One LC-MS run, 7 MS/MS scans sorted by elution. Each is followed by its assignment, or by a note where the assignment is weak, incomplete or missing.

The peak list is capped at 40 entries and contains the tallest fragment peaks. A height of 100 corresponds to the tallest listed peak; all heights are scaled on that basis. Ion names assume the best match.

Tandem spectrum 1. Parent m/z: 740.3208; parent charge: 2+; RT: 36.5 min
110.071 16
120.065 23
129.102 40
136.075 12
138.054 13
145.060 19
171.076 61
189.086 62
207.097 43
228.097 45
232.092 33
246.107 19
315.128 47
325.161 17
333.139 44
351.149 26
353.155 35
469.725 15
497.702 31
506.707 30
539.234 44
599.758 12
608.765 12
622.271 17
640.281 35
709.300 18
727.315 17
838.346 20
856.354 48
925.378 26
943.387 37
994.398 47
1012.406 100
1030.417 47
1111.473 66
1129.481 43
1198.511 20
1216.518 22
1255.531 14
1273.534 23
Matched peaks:
| m/z | ion |
|---|---|
| 120.065 | y_1 |
| 207.097 | y_2 |
| 351.149 | y_4 |
| 353.155 | b_4 |
| 539.234 | b_5 |
| 640.281 | b_6 |
| 727.315 | b_7 |
| 856.354 | b_8 |
| 943.387 | b_9 |
| 1030.417 | b_10 |
| 1129.481 | b_11 |
| 1216.518 | b_12 |
| 608.765 | b_12++ |
| 1273.534 | b_13 |
| 189.086 | y_2-H2O |
| 246.107 | y_3-H2O |
| 333.139 | y_4-H2O |
| 622.271 | b_6-H2O |
| 709.300 | b_7-H2O |
| 838.346 | b_8-H2O |
| 925.378 | b_9-H2O |
| 1012.406 | b_10-H2O |
| 506.707 | b_10-H2O++ |
| 1111.473 | b_11-H2O |
| 1198.511 | b_12-H2O |
| 599.758 | b_12-H2O++ |
| 1255.531 | b_13-H2O |
| 325.161 | a_4 |
| 145.060 | internal-SG |
| 232.092 | internal-SGS |
| 110.071 | Imm-H |
Assignment: SAGHWTSESSVSGST (prob. 99%)

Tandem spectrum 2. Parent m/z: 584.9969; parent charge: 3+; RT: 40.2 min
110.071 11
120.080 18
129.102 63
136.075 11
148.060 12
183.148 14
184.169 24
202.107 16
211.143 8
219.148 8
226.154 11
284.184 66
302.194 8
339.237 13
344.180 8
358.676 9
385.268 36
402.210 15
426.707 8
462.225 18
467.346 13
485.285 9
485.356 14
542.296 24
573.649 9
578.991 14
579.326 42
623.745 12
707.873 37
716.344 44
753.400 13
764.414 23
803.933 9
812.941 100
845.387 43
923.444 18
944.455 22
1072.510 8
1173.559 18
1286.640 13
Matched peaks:
| m/z | ion |
|---|---|
| 148.060 | y_1 |
| 716.344 | y_6 |
| 358.676 | y_6++ |
| 845.387 | y_7 |
| 944.455 | y_8 |
| 1072.510 | y_9 |
| 1173.559 | y_10 |
| 1286.640 | y_11 |
| 707.873 | y_12++ |
| 764.414 | y_13++ |
| 812.941 | y_14++ |
| 542.296 | y_14+++ |
| 226.154 | b_2 |
| 339.237 | b_3 |
| 803.933 | y_14-H2O++ |
| 578.991 | prec-H2O+++ |
| 183.148 | internal-PI-CO |
| 211.143 | internal-PI |
| 110.071 | Imm-H |
| 120.080 | Imm-F |
Assignment: KPIKLTQVEHRAGFE (prob. 99%)

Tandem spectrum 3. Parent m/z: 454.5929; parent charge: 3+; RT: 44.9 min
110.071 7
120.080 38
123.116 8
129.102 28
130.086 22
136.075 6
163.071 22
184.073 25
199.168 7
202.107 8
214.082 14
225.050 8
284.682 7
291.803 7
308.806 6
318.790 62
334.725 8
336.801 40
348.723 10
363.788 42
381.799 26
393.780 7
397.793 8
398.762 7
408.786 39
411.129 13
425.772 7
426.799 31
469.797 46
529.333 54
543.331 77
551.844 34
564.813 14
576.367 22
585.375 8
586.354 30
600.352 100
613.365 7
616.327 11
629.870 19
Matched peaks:
| m/z | ion |
|---|---|
| 163.071 | y_2 |
| 398.762 | b_7++ |
| 469.797 | b_9++ |
| 543.331 | b_10++ |
| 600.352 | b_11++ |
| 616.327 | y_12-NH3++ |
| 120.080 | Imm-F |
Assignment: IGRLVTRAAFNSG (prob. 90%)

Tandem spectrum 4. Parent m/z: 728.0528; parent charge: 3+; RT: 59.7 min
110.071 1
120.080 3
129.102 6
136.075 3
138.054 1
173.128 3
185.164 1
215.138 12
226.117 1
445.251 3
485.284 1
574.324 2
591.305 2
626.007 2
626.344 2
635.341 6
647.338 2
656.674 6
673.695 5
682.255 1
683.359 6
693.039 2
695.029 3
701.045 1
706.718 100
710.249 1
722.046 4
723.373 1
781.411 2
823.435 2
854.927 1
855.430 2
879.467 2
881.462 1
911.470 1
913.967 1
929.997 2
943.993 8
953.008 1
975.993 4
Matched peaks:
| m/z | ion |
|---|---|
| 215.138 | y_2 |
| 445.251 | b_7++ |
| 591.305 | b_9++ |
| 683.359 | b_11++ |
| 781.411 | b_13-NH3++ |
| 854.927 | b_14-NH3++ |
| 911.470 | b_15-NH3++ |
| 975.993 | b_16-NH3++ |
| 173.128 | a_2 |
| 706.718 | prec-CH4SO+++ |
| 722.046 | prec-H2O+++ |
| 136.075 | Imm-Y |
| 855.430 | b_14-NH3++ 13C |
Assignment: SLRYNVRYELARGM(ox)LEPV (prob. 60%)

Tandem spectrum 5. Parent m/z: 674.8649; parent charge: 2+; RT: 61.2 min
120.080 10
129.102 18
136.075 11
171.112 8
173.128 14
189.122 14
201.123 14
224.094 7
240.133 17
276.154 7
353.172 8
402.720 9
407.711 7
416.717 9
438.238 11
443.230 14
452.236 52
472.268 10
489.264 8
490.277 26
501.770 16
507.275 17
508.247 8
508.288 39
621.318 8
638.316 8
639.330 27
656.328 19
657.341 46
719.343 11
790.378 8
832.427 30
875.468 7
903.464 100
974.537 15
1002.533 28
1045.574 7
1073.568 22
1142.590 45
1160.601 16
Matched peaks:
| m/z | ion |
|---|---|
| 189.122 | y_2 |
| 276.154 | y_3 |
| 719.343 | b_7 |
| 832.427 | b_8 |
| 416.717 | b_8++ |
| 903.464 | b_9 |
| 452.236 | b_9++ |
| 1002.533 | b_10 |
| 501.770 | b_10++ |
| 1073.568 | b_11 |
| 1160.601 | b_12 |
| 171.112 | y_2-H2O |
| 407.711 | b_8-H2O++ |
| 443.230 | b_9-H2O++ |
| 1142.590 | b_12-H2O |
| 875.468 | a_9 |
| 974.537 | a_10 |
| 1045.574 | a_11 |
| 173.128 | internal-SL-CO |
| 201.123 | internal-SL |
| 508.247 | internal-RSYT |
| 136.075 | Imm-Y |
Assignment: GGPRSYTIAVASLG (prob. 90%)

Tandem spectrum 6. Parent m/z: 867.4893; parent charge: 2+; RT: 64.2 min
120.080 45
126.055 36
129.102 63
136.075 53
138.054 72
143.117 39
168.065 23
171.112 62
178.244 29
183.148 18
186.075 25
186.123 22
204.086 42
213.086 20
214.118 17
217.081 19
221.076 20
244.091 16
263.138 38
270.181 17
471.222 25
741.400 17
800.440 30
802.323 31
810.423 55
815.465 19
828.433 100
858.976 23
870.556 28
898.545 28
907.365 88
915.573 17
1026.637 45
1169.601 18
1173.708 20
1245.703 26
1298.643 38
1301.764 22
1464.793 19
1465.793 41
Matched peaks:
| m/z | ion |
|---|---|
| 1464.793 | y_12 |
| 171.112 | b_2 |
| 270.181 | b_3 |
| 898.545 | b_8 |
| 1026.637 | b_9 |
| 1173.708 | b_10 |
| 1301.764 | b_11 |
| 143.117 | a_2 |
| 870.556 | a_8 |
| 858.976 | prec-NH3++ |
| 120.080 | Imm-F |
| 136.075 | Imm-Y |
Assignment: GIVPLRYVKFQNVNS (prob. 90%)
Probable second peptide in the scan: LPSRTWSPPFESEDS/2 at m/z 867.90, with y_2 221.076, b_6 741.400, b_7 828.433, y_8 907.365, b_10 1169.601, b_11 1298.643

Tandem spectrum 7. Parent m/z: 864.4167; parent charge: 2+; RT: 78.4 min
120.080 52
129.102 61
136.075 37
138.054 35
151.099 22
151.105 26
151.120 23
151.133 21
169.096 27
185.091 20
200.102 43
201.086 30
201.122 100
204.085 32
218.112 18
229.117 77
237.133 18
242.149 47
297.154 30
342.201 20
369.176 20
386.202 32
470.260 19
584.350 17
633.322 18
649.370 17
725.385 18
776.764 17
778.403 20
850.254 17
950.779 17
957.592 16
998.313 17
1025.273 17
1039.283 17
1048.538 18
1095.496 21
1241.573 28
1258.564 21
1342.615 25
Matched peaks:
| m/z | ion |
|---|---|
| 218.112 | y_2 |
| 386.202 | y_4 |
| 1095.496 | y_10 |
| 1258.564 | y_11 |
| 229.117 | b_2 |
| 342.201 | b_3 |
| 470.260 | b_4 |
| 633.322 | b_5 |
| 1241.573 | b_10 |
| 1342.615 | b_11 |
| 200.102 | y_2-H2O |
| 201.086 | y_2-NH3 |
| 369.176 | y_4-NH3 |
| 201.122 | a_2 |
| 169.096 | internal-PA |
| 242.149 | internal-LQ |
| 297.154 | internal-PAQ |
| 136.075 | Imm-Y |
Assignment: DILQYIQDHDTPAQA (prob. 99%)

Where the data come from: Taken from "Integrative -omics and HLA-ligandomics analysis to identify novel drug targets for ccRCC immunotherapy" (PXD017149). The sample derives from Homo sapiens. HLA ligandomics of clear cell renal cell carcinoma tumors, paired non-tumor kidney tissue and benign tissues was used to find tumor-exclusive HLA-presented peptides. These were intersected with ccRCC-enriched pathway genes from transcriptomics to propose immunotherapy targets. Sample conditions: material: tumor tissue; clinical group: clear cell renal cell carcinoma; extract: HLA class II peptides (Tü39 and L243 immunoprecipitation). No protease step here; the peptides were measured undigested. Spectra from LTQ Orbitrap, fragmentation method HCD.